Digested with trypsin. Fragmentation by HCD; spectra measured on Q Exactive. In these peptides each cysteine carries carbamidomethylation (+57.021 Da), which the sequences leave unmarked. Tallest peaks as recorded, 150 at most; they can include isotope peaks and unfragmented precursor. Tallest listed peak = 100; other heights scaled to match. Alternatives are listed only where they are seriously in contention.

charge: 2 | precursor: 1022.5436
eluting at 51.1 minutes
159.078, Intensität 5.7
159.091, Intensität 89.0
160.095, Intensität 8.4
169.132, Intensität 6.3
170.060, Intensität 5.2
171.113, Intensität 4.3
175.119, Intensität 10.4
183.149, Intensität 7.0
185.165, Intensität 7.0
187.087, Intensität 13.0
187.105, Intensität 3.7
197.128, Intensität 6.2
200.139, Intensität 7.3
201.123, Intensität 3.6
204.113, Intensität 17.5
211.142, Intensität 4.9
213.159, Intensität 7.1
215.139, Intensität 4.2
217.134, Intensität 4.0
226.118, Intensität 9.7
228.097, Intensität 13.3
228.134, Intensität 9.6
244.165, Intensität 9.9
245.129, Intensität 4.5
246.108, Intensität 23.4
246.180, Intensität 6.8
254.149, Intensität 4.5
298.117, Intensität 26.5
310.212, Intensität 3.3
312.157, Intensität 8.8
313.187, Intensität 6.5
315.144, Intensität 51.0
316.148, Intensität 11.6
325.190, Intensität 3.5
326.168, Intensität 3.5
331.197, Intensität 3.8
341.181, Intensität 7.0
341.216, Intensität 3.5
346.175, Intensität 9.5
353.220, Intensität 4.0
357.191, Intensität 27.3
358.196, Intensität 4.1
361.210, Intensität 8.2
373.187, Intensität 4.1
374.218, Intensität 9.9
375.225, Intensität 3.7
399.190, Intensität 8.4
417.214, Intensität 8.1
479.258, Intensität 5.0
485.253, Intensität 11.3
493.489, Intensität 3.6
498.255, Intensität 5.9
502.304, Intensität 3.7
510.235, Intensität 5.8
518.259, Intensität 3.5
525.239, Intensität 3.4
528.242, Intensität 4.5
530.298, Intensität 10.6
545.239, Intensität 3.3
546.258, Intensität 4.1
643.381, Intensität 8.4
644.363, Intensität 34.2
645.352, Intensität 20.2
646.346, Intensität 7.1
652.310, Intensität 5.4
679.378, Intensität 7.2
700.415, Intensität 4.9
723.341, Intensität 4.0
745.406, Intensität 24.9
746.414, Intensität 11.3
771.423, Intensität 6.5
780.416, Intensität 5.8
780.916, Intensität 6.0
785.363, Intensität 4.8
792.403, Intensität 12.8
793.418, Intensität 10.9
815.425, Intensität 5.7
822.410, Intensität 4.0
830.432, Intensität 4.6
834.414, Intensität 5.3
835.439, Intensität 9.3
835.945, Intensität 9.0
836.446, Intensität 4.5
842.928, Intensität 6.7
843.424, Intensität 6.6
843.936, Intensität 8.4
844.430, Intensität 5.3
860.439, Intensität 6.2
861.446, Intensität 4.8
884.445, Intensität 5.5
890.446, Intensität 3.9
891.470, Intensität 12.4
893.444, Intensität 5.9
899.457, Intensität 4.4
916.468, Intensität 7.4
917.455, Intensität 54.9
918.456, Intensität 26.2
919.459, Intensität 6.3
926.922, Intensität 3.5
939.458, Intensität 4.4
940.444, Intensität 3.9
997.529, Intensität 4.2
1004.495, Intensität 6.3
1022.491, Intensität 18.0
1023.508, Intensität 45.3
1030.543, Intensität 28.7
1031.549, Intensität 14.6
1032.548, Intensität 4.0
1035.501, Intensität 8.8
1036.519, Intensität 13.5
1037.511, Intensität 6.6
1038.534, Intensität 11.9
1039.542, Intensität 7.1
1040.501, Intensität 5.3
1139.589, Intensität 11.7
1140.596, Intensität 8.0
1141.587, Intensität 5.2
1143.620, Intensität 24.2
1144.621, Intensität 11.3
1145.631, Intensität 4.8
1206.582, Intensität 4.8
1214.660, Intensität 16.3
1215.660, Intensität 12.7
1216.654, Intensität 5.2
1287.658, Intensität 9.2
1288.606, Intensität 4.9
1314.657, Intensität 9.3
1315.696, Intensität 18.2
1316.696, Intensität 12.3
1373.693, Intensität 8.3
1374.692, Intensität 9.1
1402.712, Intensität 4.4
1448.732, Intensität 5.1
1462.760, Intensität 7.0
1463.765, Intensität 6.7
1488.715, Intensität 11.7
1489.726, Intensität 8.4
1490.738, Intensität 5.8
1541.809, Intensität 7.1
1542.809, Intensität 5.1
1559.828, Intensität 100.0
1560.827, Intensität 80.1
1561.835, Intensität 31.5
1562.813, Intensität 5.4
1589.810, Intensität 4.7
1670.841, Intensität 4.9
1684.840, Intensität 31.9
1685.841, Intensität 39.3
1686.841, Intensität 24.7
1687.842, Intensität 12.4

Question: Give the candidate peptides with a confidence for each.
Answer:
1) GLWQPFTALLGDTPSVDVK [99%]

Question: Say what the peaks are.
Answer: 246.180 is y2 | 361.210 is y3 | 644.363 is y6 | 745.406 is y7 | 860.439 is y8 | 917.455 is y9 | 1030.543 is y10 | 1143.620 is y11 | 1214.660 is y12 | 1315.696 is y13 | 1462.760 is y14 | 1559.828 is y15 | 780.416 is y15++ | 171.113 is b2 | 357.191 is b3 | 485.253 is b4 | 830.432 is b7 | 899.457 is y9-H2O | 1541.809 is y15-H2O | 771.423 is y15-H2O++ | 1670.841 is y16-NH3 | 835.439 is y16-H2O++ | 884.445 is b8-NH3 | 997.529 is b9-NH3 | 187.105 is internal SV | 217.134 is internal PF-CO | 226.118 is internal QP | 245.129 is internal PF | 315.144 is internal WQ | 346.175 is internal PFT | 373.187 is internal QPF | 417.214 is internal PFTA | 498.255 is internal PSVDV | 530.298 is internal PFTAL | 643.381 is internal PFTALL | 159.091 is imm. W | 160.095 is imm. W iso1 | 316.148 is internal WQ iso1 | 358.196 is b3 iso1 | 746.414 is y7 iso1 | 780.916 is y15++ iso1 | 835.945 is y16-H2O++ iso1 | 836.446 is y16-H2O++ iso2 | 861.446 is y8 iso1 | 918.456 is y9 iso1 | 919.459 is y9 iso2 | 1031.549 is y10 iso1 | 1032.548 is y10 iso2 | 1144.621 is y11 iso1 | 1145.631 is y11 iso2 | 1215.660 is y12 iso1 | 1216.654 is y12 iso2 | 1316.696 is y13 iso1 | 1463.765 is y14 iso1 | 1542.809 is y15-H2O iso1 | 1560.827 is y15 iso1 | 1561.835 is y15 iso2

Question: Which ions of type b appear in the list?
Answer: b2, b3, b4 and b7.

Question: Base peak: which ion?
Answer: m/z 1559.828 is due to y15, that is, the last 15 residues (PFTALLGDTPSVDVK), charge 1+.

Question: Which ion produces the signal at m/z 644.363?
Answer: The ion y6 accounts for m/z 644.363: the last 6 residues (PSVDVK), charge 1+.